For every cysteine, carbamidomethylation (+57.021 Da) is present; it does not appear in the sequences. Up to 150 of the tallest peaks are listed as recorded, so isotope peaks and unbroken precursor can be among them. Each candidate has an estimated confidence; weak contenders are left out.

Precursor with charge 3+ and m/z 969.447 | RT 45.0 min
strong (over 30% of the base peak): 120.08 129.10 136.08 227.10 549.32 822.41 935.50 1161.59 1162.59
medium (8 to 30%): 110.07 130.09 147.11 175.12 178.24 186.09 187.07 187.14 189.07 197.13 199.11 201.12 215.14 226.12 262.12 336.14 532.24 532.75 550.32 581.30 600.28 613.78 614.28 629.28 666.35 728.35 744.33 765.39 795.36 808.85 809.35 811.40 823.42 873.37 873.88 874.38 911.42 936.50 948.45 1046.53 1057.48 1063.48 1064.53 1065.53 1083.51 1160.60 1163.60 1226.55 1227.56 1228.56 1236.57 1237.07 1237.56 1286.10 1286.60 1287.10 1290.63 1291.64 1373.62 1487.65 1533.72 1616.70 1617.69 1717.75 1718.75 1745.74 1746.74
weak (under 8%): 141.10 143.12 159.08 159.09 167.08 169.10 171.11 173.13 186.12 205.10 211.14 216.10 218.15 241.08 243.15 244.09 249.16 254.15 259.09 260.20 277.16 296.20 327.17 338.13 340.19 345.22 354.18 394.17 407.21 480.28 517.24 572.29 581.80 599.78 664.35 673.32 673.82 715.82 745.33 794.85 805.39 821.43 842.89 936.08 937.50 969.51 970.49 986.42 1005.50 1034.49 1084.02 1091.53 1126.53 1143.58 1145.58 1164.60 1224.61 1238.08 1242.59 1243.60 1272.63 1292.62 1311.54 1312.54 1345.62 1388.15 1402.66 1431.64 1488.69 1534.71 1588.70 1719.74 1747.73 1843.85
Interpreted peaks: 175.12: y1, 345.22: y3, 549.32: y5, 664.35: y6, 765.39: y7, 822.41: y8, 935.50: y9, 1161.59: y11, 581.30: y11++, 1290.63: y12, 1533.72: y15, 1843.85: y17, 1126.53: y20++, 1236.57: y22++, 1286.10: y23++, 1388.15: y25++, 189.07: b2, 336.14: b3, 811.40: b7, 948.45: b8, 1063.48: b9, 532.24: b9++, 1226.55: b10, 613.78: b10++, 1373.62: b11, 715.82: b12++, 1487.65: b13, 744.33: b13++, 1616.70: b14, 808.85: b14++, 1745.74: b15, 873.37: b15++, 986.42: b17++, 805.39: y8-NH3, 1046.53: y10-H2O, 1143.58: y11-H2O, 572.29: y11-H2O++, 1272.63: y12-H2O, 1402.66: y13-NH3, 1227.56: y22-H2O++, 1345.62: a11, 1588.70: a14, 1717.75: a15, 143.12: internal-IG-CO, 159.08: internal-GT, 171.11: internal-IG, 187.07: internal-GE, 199.11: internal-EP-CO, 205.10: internal-GF, 227.10: internal-EP, 241.08: internal-EE-H2O, 244.09: internal-GGE, 259.09: internal-EE, 262.12: internal-FGG, 340.19: internal-PEI, 110.07: Imm-H, 120.08: Imm-F, 136.08: Imm-Y, 532.75: b9++ iso1, 550.32: y5 iso1, 581.80: y11++ iso1, 614.28: b10++ iso1, 809.35: b14++ iso1, 823.42: y8 iso1, 873.88: b15++ iso1, 874.38: b15++ iso2, 936.50: y9 iso1, 937.50: y9 iso2, 1162.59: y11 iso1, 1163.60: y11 iso2, 1164.60: y11 iso3, 1237.07: y22++ iso1, 1237.56: y22++ iso2, 1286.60: y23++ iso1, 1287.10: y23++ iso2, 1291.64: y12 iso1, 1534.71: y15 iso1, 1617.69: b14 iso1, 1718.75: a15 iso1, 1746.74: b15 iso1, 1747.73: b15 iso2
Peptide matches:
* MGFVGYRHDYFGGEEPEIGTN[Deamidated]GFGLR | 0.99
PTMs: deamidation on N21
Intensity explained: 69%
Bonds covered: 21 of 25
Precursor neutral mass: 2905.319 Da
Residues whose order the peaks leave open: G5-Y6, P16-E17, G22-F23, G24-L25

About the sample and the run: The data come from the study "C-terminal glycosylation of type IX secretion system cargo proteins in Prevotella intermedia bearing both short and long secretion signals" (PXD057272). Sampled organism(s): Prevotella intermedia ATCC 25611 = DSM 20706. Experimental condition: strain: ATCC 25611; medium: brain-heart infusion and tryptic soy broth with hemin, vitamin K and cysteine; time: 24 h growth. Digestion was done with trypsin. Spectra from Orbitrap Fusion Lumos.